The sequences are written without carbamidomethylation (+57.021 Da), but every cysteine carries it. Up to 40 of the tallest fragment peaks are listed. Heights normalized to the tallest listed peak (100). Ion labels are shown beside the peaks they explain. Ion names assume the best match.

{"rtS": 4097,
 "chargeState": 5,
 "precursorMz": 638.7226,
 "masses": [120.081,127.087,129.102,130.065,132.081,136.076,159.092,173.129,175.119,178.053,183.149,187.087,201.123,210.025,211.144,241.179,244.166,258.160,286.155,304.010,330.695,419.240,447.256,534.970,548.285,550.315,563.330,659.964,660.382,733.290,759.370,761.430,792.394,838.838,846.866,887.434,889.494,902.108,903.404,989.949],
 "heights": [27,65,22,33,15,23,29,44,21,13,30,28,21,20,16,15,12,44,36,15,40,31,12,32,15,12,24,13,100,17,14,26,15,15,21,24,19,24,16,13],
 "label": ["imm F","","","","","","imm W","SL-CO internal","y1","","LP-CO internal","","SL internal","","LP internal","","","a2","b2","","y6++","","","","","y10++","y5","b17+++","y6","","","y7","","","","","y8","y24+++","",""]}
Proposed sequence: VWSLTGQVAEDRFPESHLPIQTPGAFLR + a calcium ion in place of two protons (+37.947 Da) (site open) - tentative
Observed mass: 3188.577 Da

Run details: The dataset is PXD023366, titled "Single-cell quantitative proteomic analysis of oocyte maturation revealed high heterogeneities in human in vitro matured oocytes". Sample species: Homo sapiens. Sample details: material: oocyte (single cell); time: metaphase II; treatment: in vitro maturation. Cleaved with trypsin. Mass spectrometer Q Exactive HF, fragmentation HCD.